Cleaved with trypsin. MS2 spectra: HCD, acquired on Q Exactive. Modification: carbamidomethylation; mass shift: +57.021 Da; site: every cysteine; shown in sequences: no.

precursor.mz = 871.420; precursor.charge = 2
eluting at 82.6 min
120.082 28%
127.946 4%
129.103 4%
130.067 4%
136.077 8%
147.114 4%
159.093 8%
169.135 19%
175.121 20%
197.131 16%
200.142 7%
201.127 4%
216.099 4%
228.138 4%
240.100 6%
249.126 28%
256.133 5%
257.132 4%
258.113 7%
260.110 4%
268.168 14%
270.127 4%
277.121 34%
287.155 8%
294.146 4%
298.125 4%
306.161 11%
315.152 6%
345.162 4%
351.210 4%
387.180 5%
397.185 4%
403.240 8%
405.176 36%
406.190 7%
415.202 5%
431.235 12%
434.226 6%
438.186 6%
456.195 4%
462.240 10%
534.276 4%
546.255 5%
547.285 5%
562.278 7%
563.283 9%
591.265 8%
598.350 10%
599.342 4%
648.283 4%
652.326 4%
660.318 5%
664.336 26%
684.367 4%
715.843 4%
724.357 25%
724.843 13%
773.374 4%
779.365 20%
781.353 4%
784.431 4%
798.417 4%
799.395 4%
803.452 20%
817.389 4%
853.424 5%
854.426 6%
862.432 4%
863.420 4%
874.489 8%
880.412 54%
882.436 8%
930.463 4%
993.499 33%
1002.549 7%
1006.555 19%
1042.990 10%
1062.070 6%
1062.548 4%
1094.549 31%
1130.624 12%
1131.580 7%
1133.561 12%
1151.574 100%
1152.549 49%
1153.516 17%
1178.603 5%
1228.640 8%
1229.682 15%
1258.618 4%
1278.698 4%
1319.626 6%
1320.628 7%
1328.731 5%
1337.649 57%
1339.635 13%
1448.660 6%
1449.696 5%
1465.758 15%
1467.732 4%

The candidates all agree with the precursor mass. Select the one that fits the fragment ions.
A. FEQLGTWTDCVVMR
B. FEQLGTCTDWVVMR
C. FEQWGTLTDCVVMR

Choice C, FEQWGTLTDCVVMR. b and y ions matched to peaks: 8 for A, 5 for B and 13 for C.

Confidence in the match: confident, 99%
Peak identities:
120.08	immonium F
159.09	immonium W
175.12	y1
240.10	int EQ-H2O
249.13	a2
258.11	int EQ
260.11	int CV
277.12	b2
306.16	y2
345.16	int WGT
405.18	b3
591.27	b4
648.28	b5
660.32	y11-H2O 2+
664.34	y5
724.36	y12-H2O 2+
724.84	y12-NH3 2+
779.37	y6
862.43	b7
880.41	y7
993.50	y8
1094.55	y9
1133.56	y10-H2O
1151.57	y10
1319.63	y11-H2O
1320.63	y11-NH3
1337.65	y11